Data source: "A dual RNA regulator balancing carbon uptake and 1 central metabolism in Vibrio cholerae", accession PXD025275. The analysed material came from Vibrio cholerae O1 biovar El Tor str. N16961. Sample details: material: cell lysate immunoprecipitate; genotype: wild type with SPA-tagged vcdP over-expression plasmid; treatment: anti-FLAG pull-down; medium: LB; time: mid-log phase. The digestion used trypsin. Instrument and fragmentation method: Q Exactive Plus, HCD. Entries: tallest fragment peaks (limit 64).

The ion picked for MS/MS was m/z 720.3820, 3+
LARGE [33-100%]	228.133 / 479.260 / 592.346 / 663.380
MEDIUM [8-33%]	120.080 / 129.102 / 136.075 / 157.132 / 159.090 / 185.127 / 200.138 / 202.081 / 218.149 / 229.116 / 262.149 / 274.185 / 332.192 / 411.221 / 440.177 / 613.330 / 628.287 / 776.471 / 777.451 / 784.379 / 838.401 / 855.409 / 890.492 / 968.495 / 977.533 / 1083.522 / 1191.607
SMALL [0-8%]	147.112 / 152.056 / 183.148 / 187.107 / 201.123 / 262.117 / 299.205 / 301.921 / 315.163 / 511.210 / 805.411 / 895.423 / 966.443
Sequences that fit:
* GGIVEQEAAIDVSNIAIFNAK	99%
Modified residues: none | Calculated mass: 2158.1270 Da | Backbone bonds with an ion: 14 of 20 | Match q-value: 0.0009 | From protein: Large ribosomal subunit protein uL24 (rplX, Q9KNZ5) | Position in protein: 56-76 | Protein's organism: Vibrio cholerae | Measured neutral mass: 2158.124 Da | Peptide ends: one end was not made by the enzyme
Peak assignments: 147.112 (y1) | 218.149 (y2) | 332.192 (y3) | 479.260 (y4) | 592.346 (y5) | 663.380 (y6) | 776.471 (y7) | 890.492 (y8) | 977.533 (y9) | 228.133 (b3) | 784.379 (b8) | 855.409 (b9) | 968.495 (b10) | 1083.522 (b11) | 129.102 (y1-H2O) | 201.123 (y2-NH3) | 315.163 (y3-NH3) | 838.401 (b9-NH3) | 200.138 (a3) | 157.132 (int AI-CO) | 185.127 (int AI) | 187.107 (int VS) | 202.081 (int SN) | 229.116 (int VE) | 262.117 (int FN) | 120.080 (imm(F))